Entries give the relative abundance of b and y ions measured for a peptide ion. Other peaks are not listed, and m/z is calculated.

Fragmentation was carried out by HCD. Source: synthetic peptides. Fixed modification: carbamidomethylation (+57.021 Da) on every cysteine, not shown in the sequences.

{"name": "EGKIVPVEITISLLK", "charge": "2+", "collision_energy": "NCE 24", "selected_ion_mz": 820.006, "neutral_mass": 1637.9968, "mz_values": [147.113, 260.197, 315.166, 373.281, 428.250, 460.313, 527.319, 556.850, 573.397, 624.372, 633.869, 674.445, 723.440, 726.974, 746.953, 755.484, 787.529, 852.483, 916.571, 965.567, 1015.640, 1112.693, 1179.698, 1211.761, 1324.845, 1379.814, 1492.899], "intensity_values": [0.02, 0.02, 0.09, 0.01, 0.22, 0.02, 0.60, 0.01, 0.01, 0.01, 0.01, 0.02, 0.01, 0.06, 0.01, 0.06, 0.01, 0.01, 0.02, 0.01, 0.01, 1.00, 0.01, 0.25, 0.12, 0.01, 0.01], "label": ["y1", "y2", "b3", "y3", "b4", "y4", "b5", "y10++", "y5", "b6", "b12++", "y6", "b7", "y13++", "b14++", "y14++", "y7", "b8", "y8", "b9", "y9", "y10", "b11", "y11", "y12", "b13", "b14"]}

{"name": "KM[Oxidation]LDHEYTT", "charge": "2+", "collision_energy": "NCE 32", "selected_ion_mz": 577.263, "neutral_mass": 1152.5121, "mz_values": [120.066, 221.113, 276.138, 321.157, 384.177, 385.679, 389.222, 467.210, 504.249, 513.216, 513.219, 517.734, 641.308, 650.278, 765.305, 770.350, 878.389, 933.413, 1025.424, 1034.461], "intensity_values": [0.20, 0.35, 0.05, 0.39, 0.03, 1.00, 0.03, 0.45, 0.12, 0.07, 0.07, 0.20, 0.33, 0.05, 0.03, 0.42, 0.06, 0.17, 0.06, 0.01], "label": ["y1", "y2", "b2", "b5++", "y3", "b6++", "b3", "b7++", "b4", "y8++", "y4", "b8++", "b5", "y5", "y6", "b6", "y7", "b7", "y8", "b8"]}

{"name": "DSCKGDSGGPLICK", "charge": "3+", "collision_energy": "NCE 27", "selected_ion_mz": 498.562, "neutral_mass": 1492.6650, "mz_values": [147.113, 203.066, 210.617, 267.159, 274.610, 307.143, 315.686, 332.124, 344.197, 363.097, 372.707, 375.640, 404.151, 416.223, 420.228, 432.661, 473.737, 481.188, 491.192, 533.312, 537.730, 548.213, 566.295, 594.272, 630.364, 646.310, 663.240, 674.287, 687.386, 689.826, 744.407, 750.272, 807.294, 831.439, 864.315, 946.466, 1003.488, 1074.452, 1187.536], "intensity_values": [0.08, 0.11, 0.01, 0.01, 0.01, 0.28, 1.00, 0.02, 0.20, 0.02, 0.03, 0.03, 0.07, 0.02, 0.35, 0.06, 0.01, 0.06, 0.01, 0.29, 0.03, 0.05, 0.05, 0.01, 0.44, 0.30, 0.11, 0.01, 0.12, 0.05, 0.11, 0.04, 0.04, 0.04, 0.19, 0.01, 0.03, 0.03, 0.01], "label": ["y1", "b2", "y3++", "y4++", "b5++", "y2", "y5++", "b6++", "y6++", "b3", "y7++", "b7++", "b8++", "y8++", "y3", "b9++", "y9++", "b10++", "b4", "y4", "b11++", "b5", "y11++", "b12++", "y5", "y12++", "b6", "b13++", "y6", "y13++", "y7", "b7", "b8", "y8", "b9", "y9", "y10", "b11", "b12"]}

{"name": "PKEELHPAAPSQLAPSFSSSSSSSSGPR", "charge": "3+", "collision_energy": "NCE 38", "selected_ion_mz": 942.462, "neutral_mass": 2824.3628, "mz_values": [175.119, 226.155, 272.172, 329.193, 355.198, 416.222, 416.225, 451.740, 484.240, 487.259, 503.257, 535.785, 579.301, 590.289, 597.324, 643.330, 677.321, 678.805, 699.872, 734.383, 735.391, 764.353, 831.436, 851.385, 902.473, 938.417, 973.510, 1025.449, 1157.595, 1172.518, 1259.550, 1285.654, 1356.603, 1427.640, 1469.775], "intensity_values": [0.12, 0.13, 0.06, 0.05, 0.04, 0.07, 0.07, 0.05, 0.06, 0.13, 0.07, 0.05, 0.04, 0.05, 0.10, 0.19, 0.12, 0.07, 0.04, 0.46, 0.18, 0.16, 0.03, 0.24, 0.07, 0.29, 0.30, 0.44, 0.06, 0.20, 0.26, 0.10, 1.00, 0.16, 0.05], "label": ["y1", "b2", "y2", "y3", "b3", "b7++", "y4", "b8++", "b4", "b9++", "y5", "b10++", "b11++", "y6", "b5", "b12++", "y7", "y14++", "b13++", "b6", "b14++", "y8", "b7", "y9", "b8", "y10", "b9", "y11", "b11", "y12", "y13", "b12", "y14", "y15", "b14"]}

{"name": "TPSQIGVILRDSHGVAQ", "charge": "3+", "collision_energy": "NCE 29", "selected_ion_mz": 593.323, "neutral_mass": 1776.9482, "mz_values": [147.076, 199.108, 218.114, 286.140, 317.182, 374.203, 414.198, 527.282, 548.299, 584.304, 590.838, 597.833, 598.294, 626.344, 634.354, 682.886, 702.883, 731.394, 746.915, 780.928, 790.431, 816.447, 838.958, 869.422, 982.506, 1095.591, 1251.680, 1267.700], "intensity_values": [0.74, 0.37, 0.72, 0.04, 0.03, 0.09, 0.15, 0.12, 0.06, 0.04, 0.06, 0.04, 0.05, 0.59, 0.03, 0.57, 0.11, 0.56, 0.25, 0.35, 1.00, 0.37, 0.21, 0.05, 0.07, 0.06, 0.05, 0.02], "label": ["y1", "b2", "y2", "b3", "y3", "y4", "b4", "b5", "y10++", "b6", "b11++", "y11++", "y6", "y12++", "b12++", "y13++", "b13++", "b14++", "y14++", "b15++", "y15++", "b16++", "y16++", "y8", "y9", "y10", "y12", "b12"]}

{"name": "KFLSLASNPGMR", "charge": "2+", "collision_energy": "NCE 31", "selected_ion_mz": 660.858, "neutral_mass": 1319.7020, "mz_values": [175.119, 276.171, 389.255, 460.234, 476.287, 574.277, 589.371, 732.346, 845.430, 861.483, 932.462, 1045.546, 1192.614], "intensity_values": [0.11, 0.13, 0.18, 0.18, 0.08, 0.11, 0.08, 0.67, 0.36, 0.04, 1.00, 0.92, 0.50], "label": ["y1", "b2", "b3", "y4", "b4", "y5", "b5", "y7", "y8", "b8", "y9", "y10", "y11"]}

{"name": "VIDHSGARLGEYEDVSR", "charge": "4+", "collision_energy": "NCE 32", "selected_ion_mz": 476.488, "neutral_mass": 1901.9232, "mz_values": [175.119, 181.113, 213.160, 233.126, 238.627, 262.151, 276.642, 328.187, 361.219, 379.200, 384.680, 418.722, 465.246, 475.264, 476.246, 503.775, 514.911, 525.922, 564.264, 568.296, 601.959, 605.289, 612.304, 647.823, 649.828, 676.334, 680.336, 714.349, 719.850, 768.352, 771.863, 788.379, 836.437, 845.893, 897.395, 954.416, 1006.543, 1067.500, 1135.585], "intensity_values": [0.17, 0.02, 0.07, 0.02, 0.01, 0.43, 0.01, 0.02, 0.56, 0.01, 0.01, 0.02, 0.04, 0.02, 0.80, 0.04, 0.01, 0.63, 0.43, 0.74, 0.39, 0.18, 0.02, 0.04, 0.22, 0.39, 0.01, 0.05, 1.00, 0.06, 0.07, 0.17, 0.01, 0.10, 0.01, 0.03, 0.01, 0.01, 0.04], "label": ["y1", "y3++", "b2", "b4++", "y4++", "y2", "b5++", "b3", "y3", "b11+++", "y6++", "b8++", "b4", "b9++", "y4", "b10++", "b14+++", "y14+++", "y15+++", "b11++", "y16+++", "y5", "y10++", "y11++", "b12++", "y12++", "b7", "b13++", "y13++", "y6", "b14++", "y14++", "b8", "y15++", "y7", "y8", "b10", "y9", "b11"]}

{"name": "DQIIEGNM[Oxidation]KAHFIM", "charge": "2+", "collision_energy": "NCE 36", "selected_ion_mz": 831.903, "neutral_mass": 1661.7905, "mz_values": [150.058, 244.093, 263.142, 357.177, 470.261, 523.253, 532.754, 547.270, 597.276, 599.304, 618.307, 627.301, 653.818, 700.835, 710.360, 746.402, 757.377, 774.389, 893.437, 1007.480, 1045.498, 1064.502, 1116.535, 1193.544, 1306.628, 1419.712], "intensity_values": [0.02, 1.00, 0.02, 0.32, 0.04, 0.01, 0.01, 0.04, 0.01, 0.01, 0.02, 0.05, 0.01, 0.02, 0.01, 0.01, 0.01, 0.01, 0.01, 0.01, 0.01, 0.05, 0.01, 0.04, 0.03, 0.01], "label": ["y1", "b2", "y2", "b3", "b4", "b9++", "y9++", "y4", "y10++", "b5", "y5", "b11++", "y11++", "b12++", "y12++", "y6", "b13++", "y13++", "y7", "y8", "b9", "y9", "b10", "y10", "y11", "y12"]}

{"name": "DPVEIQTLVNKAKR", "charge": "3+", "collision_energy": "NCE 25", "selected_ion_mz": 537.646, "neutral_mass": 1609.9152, "mz_values": [175.119, 213.087, 308.698, 312.155, 358.232, 374.251, 414.774, 441.198, 465.298, 502.346, 529.327, 554.282, 585.870, 616.389, 650.391, 682.341, 699.925, 715.457, 748.451, 783.388, 828.541, 896.472, 929.589], "intensity_values": [0.03, 0.15, 0.02, 0.17, 0.03, 0.02, 0.01, 0.14, 0.06, 0.01, 0.21, 0.04, 0.48, 0.03, 1.00, 0.01, 0.53, 0.03, 0.02, 0.01, 0.01, 0.01, 0.01], "label": ["y1", "b2", "y5++", "b3", "y6++", "y3", "y7++", "b4", "y8++", "y4", "y9++", "b5", "y10++", "y5", "y11++", "b6", "y12++", "y6", "y13++", "b7", "y7", "b8", "y8"]}

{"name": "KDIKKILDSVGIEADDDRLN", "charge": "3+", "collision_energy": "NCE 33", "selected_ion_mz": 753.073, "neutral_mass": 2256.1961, "mz_values": [133.061, 244.129, 246.145, 357.213, 363.747, 374.167, 402.246, 420.289, 474.207, 477.803, 485.308, 517.273, 521.319, 530.749, 570.853, 599.364, 613.403, 632.300, 655.906, 720.427, 726.487, 747.327, 755.946, 813.459, 818.364, 839.571, 947.406, 954.598, 1007.544, 1041.630, 1060.491, 1117.512, 1140.699, 1197.720, 1216.580, 1303.612, 1310.804], "intensity_values": [0.21, 0.31, 0.05, 0.25, 0.02, 0.01, 0.32, 0.08, 0.01, 0.11, 0.24, 0.57, 0.18, 0.02, 0.29, 0.53, 0.11, 0.44, 0.24, 0.13, 0.13, 0.51, 0.05, 0.02, 1.00, 0.11, 0.97, 0.13, 0.02, 0.07, 0.16, 0.62, 0.07, 0.13, 0.04, 0.04, 0.02], "label": ["y1", "b2", "y2", "b3", "b6++", "y6++", "y3", "b7++", "y8++", "b8++", "b4", "y4", "b9++", "y9++", "b10++", "b11++", "b5", "y5", "b12++", "b13++", "b6", "y6", "b14++", "b15++", "y7", "b7", "y8", "b8", "y18++", "b9", "y9", "y10", "b10", "b11", "y11", "y12", "b12"]}

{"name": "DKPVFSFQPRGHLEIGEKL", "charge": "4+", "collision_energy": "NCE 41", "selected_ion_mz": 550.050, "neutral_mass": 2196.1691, "mz_values": [132.102, 244.129, 260.197, 341.182, 389.239, 440.250, 446.261, 466.242, 559.345, 586.649, 587.319, 624.857, 652.023, 674.351, 688.388, 688.886, 698.860, 755.402, 762.420, 801.472, 805.936, 879.470, 929.005, 1248.706], "intensity_values": [0.23, 0.37, 1.00, 0.04, 0.12, 0.05, 0.66, 0.06, 0.34, 0.03, 0.07, 0.21, 0.03, 0.04, 0.15, 0.12, 0.21, 0.05, 0.16, 0.04, 0.35, 0.48, 0.14, 0.11], "label": ["y1", "b2", "y2", "b3", "y3", "b4", "y4", "b12+++", "y5", "y15+++", "b5", "y11++", "y17+++", "b6", "y6", "y12++", "b12++", "b13++", "y13++", "y7", "y14++", "y15++", "y16++", "y11"]}